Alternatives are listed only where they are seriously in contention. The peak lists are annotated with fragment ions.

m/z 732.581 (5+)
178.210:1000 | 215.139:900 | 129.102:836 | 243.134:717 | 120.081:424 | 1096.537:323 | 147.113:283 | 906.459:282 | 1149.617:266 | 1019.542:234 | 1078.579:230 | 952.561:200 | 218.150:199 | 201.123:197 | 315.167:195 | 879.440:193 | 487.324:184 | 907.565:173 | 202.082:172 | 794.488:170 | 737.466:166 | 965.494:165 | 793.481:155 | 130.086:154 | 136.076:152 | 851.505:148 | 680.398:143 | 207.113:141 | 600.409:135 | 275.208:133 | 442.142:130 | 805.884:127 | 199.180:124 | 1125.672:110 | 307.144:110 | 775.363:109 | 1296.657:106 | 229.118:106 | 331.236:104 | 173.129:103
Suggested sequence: none found

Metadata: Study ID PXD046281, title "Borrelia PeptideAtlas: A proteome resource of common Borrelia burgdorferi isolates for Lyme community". The sample under study is from Borreliella burgdorferi. The sample: run type: fraction series; strain: B31-5A4; extract: total proteome, high pH reversed-phase fractionation; fraction: fraction 5.